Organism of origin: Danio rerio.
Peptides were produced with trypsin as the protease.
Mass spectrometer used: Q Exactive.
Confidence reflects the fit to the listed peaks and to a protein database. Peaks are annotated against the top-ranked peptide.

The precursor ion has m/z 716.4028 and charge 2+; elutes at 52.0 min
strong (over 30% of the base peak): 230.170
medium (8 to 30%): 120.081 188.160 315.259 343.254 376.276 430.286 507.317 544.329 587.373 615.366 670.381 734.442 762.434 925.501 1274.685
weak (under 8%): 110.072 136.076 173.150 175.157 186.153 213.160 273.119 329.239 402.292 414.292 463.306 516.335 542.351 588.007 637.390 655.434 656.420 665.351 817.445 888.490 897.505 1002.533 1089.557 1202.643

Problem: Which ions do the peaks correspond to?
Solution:
230.170 intact tag
376.276 y1
615.366 b4
343.254 b1
762.434 b5
315.259 a1
544.329 b3
507.317 y2
670.381 y3
587.373 a4
120.081 F immonium
925.501 b6
734.442 a5
430.286 b2
817.445 y4
1089.557 y7
888.490 y5
136.076 Y immonium
516.335 a3
402.292 a2
897.505 a6
273.119 internal SNA
1002.533 y6

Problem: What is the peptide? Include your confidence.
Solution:
1. [TMT6plex]-LSNAFYMK[TMT6plex] (secure)

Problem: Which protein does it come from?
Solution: Fetuin B (fetub, E7FE90), residues 61 to 68.

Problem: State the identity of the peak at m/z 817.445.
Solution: m/z 817.445 corresponds to y4, i.e. the last 4 residues (FYMK), charge 1+.

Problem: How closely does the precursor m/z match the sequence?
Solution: Theoretical m/z 716.4072; mass error -6.1 ppm.